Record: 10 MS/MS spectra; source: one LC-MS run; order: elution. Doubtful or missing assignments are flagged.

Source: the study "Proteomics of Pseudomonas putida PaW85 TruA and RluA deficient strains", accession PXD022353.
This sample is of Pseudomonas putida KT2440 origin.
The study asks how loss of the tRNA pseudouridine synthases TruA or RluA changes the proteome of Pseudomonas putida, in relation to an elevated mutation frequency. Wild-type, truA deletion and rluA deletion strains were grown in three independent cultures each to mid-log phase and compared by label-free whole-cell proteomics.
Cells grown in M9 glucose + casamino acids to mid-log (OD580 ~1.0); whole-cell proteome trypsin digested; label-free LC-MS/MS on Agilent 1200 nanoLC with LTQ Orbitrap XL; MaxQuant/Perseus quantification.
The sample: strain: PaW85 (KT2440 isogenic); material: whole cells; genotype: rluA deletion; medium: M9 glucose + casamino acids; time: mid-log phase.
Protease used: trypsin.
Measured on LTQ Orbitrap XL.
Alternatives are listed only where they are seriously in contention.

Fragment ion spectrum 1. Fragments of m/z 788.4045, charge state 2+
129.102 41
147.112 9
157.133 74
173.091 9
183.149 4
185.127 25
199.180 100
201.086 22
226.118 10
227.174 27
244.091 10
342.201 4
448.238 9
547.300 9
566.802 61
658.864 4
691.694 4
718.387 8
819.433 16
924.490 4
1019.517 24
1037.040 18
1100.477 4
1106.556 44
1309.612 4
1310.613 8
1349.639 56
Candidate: LIDQSTQ(deam)EIVETAK
Assignment confidence: 95%
Elemental formula: C67H114N16O27; Theoretical neutral mass: 1574.8039 Da; Precursor error: -6.0 ppm; Neutral mass: 1574.794 Da; Residues the ladder does not order: T6-I9, E11-A13
Peak labels: 129.102: y1-H2O, 147.112: y1, 173.091: internal-TA, 199.180: a2, 227.174: b2, 244.091: internal-DQ, 342.201: b3, 448.238: y4, 547.300: y5, 1019.517: y9, 1106.556: y10, 1349.639: y12

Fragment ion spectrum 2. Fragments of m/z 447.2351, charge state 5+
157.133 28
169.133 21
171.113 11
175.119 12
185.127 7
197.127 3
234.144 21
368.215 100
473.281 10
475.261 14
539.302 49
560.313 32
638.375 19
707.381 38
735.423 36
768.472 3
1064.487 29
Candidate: VADTVKYDGDYVAVPVNIHR isolated at M+1
Assignment confidence: 90%
Elemental formula: C100H155N27O31; Theoretical neutral mass: 2230.1382 Da; Neutral mass: 2231.139 Da (M+1 peak); Residues the ladder does not order: V1-A2, D3-D10, Y11-V14, N17-H19
Peak labels: 169.133: internal-VP-CO, 171.113: b2, 175.119: y1, 197.127: internal-VP, 368.215: y6^2+, 539.302: y4, 638.375: y5, 735.423: y6, 1064.487: b10

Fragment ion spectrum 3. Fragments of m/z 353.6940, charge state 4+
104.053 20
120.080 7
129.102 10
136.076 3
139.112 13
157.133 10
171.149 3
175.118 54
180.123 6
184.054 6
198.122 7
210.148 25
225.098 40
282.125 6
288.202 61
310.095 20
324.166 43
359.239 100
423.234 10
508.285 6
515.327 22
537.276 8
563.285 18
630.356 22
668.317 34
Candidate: SHVVNMLDGVALR isolated at M+1
Assignment confidence: 99%
Elemental formula: C60H103N19O18S; Theoretical neutral mass: 1409.7449 Da; Neutral mass: 1410.747 Da (M+1 peak); Residues the ladder does not order: S1-H2, G9-V10
Peak labels: 104.053: immonium M, 175.118: y1, 180.123: y3^2+, 225.098: b2, 288.202: y2, 324.166: b3, 359.239: y3, 423.234: b4, 515.327: y5, 537.276: b5, 630.356: y6, 668.317: b6

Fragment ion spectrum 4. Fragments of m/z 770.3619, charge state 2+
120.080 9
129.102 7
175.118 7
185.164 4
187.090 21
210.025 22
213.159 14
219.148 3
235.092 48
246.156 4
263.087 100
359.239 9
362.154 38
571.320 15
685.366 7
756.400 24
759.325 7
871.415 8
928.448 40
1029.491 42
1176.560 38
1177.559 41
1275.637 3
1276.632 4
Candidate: YPTGFTIPGDEDAR isolated at M+1
Assignment confidence: 35%
Runners-up: YPTGFTIPGDDEAR isolated at M+1 (10%); YPTGFTIPDDGEAR isolated at M+1 (5%); something unlisted (50%)
The evidence is split between these peptides.
Neutral mass: 1538.709 Da (M+1 peak)
Peak labels (best match): 120.080: immonium F, 175.118: y1, 246.156: y2, 759.325: y7, 1177.559: y11

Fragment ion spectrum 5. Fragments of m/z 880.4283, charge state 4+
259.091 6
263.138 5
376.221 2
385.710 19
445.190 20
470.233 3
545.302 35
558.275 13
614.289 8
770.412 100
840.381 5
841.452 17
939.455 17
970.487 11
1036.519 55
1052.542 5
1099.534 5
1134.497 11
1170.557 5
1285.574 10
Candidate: LRDDNPEVLNNQSSYEIAASEAEEAPQPTATR isolated at M+3
Assignment confidence: 75%
Runners-up: LRDDNPEVLNN(deam)QSSYEIAASEAEEAPQPTATR isolated at M+2 (5%); LRDDNPEVLN(deam)NQSSYEIAASEAEEAPQPTATR isolated at M+2 (5%)
Either deamidation, or the instrument picked a heavier isotope.
Neutral mass: 3517.684 Da (M+3 peak)
Peak labels (best match): 259.091: internal-EE, 385.710: y7^2+, 470.233: b8^2+, 545.302: y5, 614.289: b5, 770.412: y7, 840.381: b7, 841.452: y8, 939.455: b8, 970.487: y9, 1052.542: b9, 1099.534: y10, 1170.557: y11

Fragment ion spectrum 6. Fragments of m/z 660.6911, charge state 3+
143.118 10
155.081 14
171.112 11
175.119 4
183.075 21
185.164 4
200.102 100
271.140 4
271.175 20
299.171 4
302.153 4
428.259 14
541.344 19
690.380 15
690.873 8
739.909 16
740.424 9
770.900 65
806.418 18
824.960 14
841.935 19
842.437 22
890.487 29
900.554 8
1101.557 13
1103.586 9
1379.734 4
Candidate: AQMGIVYIDEIDKISRK isolated at M+1
Assignment confidence: 90%
Elemental formula: C87H147N23O27S; Theoretical neutral mass: 1978.0557 Da; Neutral mass: 1979.051 Da (M+1 peak); Residues the ladder does not order: A1-Q2, G4-I5, Y7-I8, D9-K17
Peak labels: 143.118: internal-GI-CO, 171.112: internal-GI, 183.075: b2-NH3, 200.102: b2, 302.153: internal-MGI, 690.380: y11^2+, 739.909: y12^2+, 824.960: y14^2+, 890.487: y15^2+, 1103.586: y9, 1379.734: y11

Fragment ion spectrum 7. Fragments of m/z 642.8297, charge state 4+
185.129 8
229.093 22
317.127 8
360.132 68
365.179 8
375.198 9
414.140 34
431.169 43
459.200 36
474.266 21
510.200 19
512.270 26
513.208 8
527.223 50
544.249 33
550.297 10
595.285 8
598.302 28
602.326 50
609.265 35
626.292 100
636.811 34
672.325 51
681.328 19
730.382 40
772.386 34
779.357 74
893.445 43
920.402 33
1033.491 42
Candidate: VHWLTHETNATAISLYQQVAER isolated at M+1
Assignment confidence: 90%
Elemental formula: C114H175N33O35; Theoretical neutral mass: 2566.2928 Da; Neutral mass: 2567.290 Da (M+1 peak); Residues the ladder does not order: V1-A10, T11-A12, I13-L15, A20-R22
Peak labels: 375.198: y3, 474.266: y4, 595.285: b10^2+, 602.326: y5, 636.811: b11-H2O^2+, 672.325: b12-H2O^2+, 681.328: b12^2+, 730.382: y6, 772.386: b14-H2O^2+, 893.445: y7

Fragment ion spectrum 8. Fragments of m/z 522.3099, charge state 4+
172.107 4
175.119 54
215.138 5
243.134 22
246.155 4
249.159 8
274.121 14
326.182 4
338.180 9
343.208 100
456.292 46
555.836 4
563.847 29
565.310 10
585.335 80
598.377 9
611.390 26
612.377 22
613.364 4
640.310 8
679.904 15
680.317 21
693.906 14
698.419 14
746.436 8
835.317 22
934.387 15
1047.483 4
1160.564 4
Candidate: VRELLKEIELYIELPAR isolated at M+2
Assignment confidence: 99%
Elemental formula: C96H162N24O27; Theoretical neutral mass: 2083.2041 Da; Neutral mass: 2085.210 Da (M+2 peak); Residues the ladder does not order: V1-L5, K6-E9
Peak labels: 172.107: y3^2+, 175.119: y1, 215.138: internal-EL-CO, 243.134: internal-EL, 246.155: y2, 326.182: y3-NH3, 343.208: y3, 456.292: y4, 555.836: b9^2+, 585.335: y5, 611.390: b5, 612.377: b10^2+, 693.906: b11^2+, 698.419: y6

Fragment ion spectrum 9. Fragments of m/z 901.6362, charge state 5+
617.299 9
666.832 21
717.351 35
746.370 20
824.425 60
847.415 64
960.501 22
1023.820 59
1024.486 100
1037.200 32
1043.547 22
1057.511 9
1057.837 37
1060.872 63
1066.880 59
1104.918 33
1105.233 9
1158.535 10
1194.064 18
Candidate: KVHQYVNFC(cam)GVTPLQC(cam)ALADFMAGHPEHIDELPAFYQAK isolated at M+2
Assignment confidence: 60%
Runners-up: something unlisted (40%)
Neutral mass: 4503.145 Da (M+2 peak)
Peak labels: 617.299: b10^2+, 666.832: b11^2+, 717.351: b12^2+, 824.425: y7, 1023.820: y27^3+, 1024.486: b27^3+, 1057.511: y28^3+, 1057.837: y28^3+ 13C, 1158.535: y20^2+, 1194.064: y21^2+

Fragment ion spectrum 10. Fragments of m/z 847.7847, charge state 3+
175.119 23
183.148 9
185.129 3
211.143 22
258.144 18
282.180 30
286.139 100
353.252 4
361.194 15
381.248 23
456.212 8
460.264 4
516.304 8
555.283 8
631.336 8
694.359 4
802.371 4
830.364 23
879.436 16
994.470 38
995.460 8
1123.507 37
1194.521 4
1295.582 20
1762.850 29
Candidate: DGLIPLAVPLSAVTAEN(deam)GQAYVWR
Assignment confidence: 90%
Elemental formula: C116H181N29O35; Theoretical neutral mass: 2540.3275 Da; Precursor error: +1.9 ppm; Neutral mass: 2540.332 Da; Residues the ladder does not order: D1-L3, I4-V8, P9-V13, G18-Q19, A20-Y21
Peak labels: 175.119: y1, 183.148: internal-IP-CO, 211.143: internal-IP, 258.144: a3, 282.180: internal-PLA, 286.139: b3, 361.194: y2, 381.248: internal-GLIP, 460.264: y3, 694.359: y5, 879.436: y7, 994.470: y8, 1123.507: y9, 1194.521: y10, 1295.582: y11, 1762.850: y16